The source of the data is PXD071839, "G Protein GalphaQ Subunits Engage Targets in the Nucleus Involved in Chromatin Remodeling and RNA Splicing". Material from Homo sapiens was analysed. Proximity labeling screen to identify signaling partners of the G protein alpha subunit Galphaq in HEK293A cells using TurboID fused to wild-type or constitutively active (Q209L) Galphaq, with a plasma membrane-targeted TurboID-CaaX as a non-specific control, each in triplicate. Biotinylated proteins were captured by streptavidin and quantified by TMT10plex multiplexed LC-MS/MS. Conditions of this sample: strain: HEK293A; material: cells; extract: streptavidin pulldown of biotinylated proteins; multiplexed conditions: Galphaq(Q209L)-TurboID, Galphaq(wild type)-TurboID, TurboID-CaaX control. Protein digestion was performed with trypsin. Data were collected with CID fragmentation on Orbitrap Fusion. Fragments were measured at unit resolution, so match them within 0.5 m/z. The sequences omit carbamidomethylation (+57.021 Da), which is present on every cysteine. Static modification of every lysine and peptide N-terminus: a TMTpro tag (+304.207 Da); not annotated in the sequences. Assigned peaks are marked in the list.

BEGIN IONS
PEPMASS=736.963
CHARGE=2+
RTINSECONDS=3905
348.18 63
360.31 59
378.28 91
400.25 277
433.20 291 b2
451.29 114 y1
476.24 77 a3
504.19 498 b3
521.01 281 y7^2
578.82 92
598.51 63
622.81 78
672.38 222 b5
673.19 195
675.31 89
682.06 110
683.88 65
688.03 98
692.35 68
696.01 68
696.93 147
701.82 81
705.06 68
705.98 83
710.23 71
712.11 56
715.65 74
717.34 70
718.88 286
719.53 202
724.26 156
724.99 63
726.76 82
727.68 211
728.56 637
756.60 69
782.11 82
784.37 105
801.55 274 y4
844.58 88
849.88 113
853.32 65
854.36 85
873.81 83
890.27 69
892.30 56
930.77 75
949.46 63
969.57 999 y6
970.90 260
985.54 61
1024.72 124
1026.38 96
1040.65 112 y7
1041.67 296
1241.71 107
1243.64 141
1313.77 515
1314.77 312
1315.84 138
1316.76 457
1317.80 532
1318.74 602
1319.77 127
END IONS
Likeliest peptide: GAAPAPPRK
Probability: 90%
Matched intensity: 25%; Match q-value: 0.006; Protein: Treacle protein (TCOF1, Q13428); Species: Homo sapiens; Measured neutral mass: 1471.911 Da; Order not shown by the fragments: G1-A2, P4-A5, P6-R8